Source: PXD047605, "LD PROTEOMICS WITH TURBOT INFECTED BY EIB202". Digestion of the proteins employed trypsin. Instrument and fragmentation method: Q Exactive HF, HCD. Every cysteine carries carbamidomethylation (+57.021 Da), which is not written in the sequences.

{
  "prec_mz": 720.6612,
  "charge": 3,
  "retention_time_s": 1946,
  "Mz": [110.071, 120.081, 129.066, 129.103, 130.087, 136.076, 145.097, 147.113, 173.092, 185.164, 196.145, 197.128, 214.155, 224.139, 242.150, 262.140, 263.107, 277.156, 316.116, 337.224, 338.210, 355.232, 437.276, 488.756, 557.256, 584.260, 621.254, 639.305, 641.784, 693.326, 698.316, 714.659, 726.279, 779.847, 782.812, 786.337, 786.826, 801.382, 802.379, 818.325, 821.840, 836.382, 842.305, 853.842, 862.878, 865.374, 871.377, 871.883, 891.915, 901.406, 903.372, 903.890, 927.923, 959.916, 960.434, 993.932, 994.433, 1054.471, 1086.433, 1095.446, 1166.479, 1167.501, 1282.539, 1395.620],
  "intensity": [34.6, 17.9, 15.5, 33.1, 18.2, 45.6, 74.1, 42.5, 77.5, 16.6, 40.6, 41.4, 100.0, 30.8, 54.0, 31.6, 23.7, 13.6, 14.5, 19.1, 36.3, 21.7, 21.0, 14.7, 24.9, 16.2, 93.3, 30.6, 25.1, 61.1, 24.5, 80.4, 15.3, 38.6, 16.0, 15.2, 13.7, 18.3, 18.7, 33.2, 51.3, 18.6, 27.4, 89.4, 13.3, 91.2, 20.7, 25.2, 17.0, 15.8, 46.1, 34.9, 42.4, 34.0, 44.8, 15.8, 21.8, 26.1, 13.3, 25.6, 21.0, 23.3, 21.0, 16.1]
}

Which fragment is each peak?
147.11 (y1+), 262.14 (y2+), 621.25 (y5+), 865.37 (y7+), 1095.45 (y9+), 1166.48 (y10+), 782.81 (y13++), 818.33 (y14++), 853.84 (y15++), 903.37 (y16++), 959.92 (y17++), 242.15 (b2+), 355.23 (b3+), 129.10 (y1-H2O+), 130.09 (y1-NH3+), 557.26 (y5-CH4SO+), 801.38 (y7-CH4SO+), 821.84 (y15-CH4SO++), 871.38 (y16-CH4SO++), 927.92 (y17-CH4SO++), 224.14 (b2-H2O+), 337.22 (b3-H2O+), 338.21 (b3-NH3+), 437.28 (b4-NH3+), 488.76 (b9-H2O++), 639.31 (b12-H2O++), 214.16 (a2+), 714.66 (p-H2O+++), 110.07 (imm. H), 120.08 (imm. F), 802.38 (y7-CH4SO+ isotope), 871.88 (y16-CH4SO++ isotope)

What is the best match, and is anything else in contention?
QILVAANM[+15.9949]HADDPFPM[+15.9949]DDK (firm)

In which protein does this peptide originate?
Putative coiled-coil domain-containing protein 134 (SMAX5B_006691, A0A2U9CRJ8), residues 82 to 100 (other genes whose proteins hold it: 1).

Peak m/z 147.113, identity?
For m/z 147.113, the assignment is y1+: the last residue (K), charge 1+.